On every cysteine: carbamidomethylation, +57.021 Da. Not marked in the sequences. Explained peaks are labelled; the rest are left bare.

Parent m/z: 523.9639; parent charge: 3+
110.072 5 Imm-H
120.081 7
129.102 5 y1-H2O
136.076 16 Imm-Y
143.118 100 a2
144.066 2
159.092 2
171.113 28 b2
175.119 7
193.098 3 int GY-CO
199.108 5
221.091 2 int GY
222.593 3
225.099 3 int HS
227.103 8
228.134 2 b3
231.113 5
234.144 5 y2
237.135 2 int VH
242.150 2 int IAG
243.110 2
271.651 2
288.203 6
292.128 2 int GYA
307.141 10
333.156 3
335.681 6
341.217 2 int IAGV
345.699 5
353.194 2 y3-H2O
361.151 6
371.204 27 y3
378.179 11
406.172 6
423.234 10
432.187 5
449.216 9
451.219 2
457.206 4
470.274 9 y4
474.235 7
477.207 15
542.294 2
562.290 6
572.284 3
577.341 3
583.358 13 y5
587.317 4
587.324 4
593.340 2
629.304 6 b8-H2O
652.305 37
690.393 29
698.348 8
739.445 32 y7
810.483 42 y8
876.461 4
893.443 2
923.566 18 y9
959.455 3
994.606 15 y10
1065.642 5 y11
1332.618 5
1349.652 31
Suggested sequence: GLGGGYAAIAGVLVHSK 99%
Molecular formula: C71H116N20O20
Precursor mass error: +1.5 ppm
Intensity explained: 54%
Cleavages seen: 11 of 16
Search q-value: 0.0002
Order not fixed by the main ion series: G1-L2, G4-Y6, G11-V12, S16-K17

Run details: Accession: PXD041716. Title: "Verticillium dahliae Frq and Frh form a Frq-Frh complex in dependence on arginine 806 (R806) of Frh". Material from Verticillium dahliae JR2 was analysed. Experimental condition: strain: JR2; material: mycelium; medium: simulated xylem medium; time: 2 days; extract: GFP pull-down eluate. Digestion was done with trypsin. The instrument used was Q Exactive HF. The peak lists were processed by MaxQuant, which moves fragments of known charge to their 1+ m/z.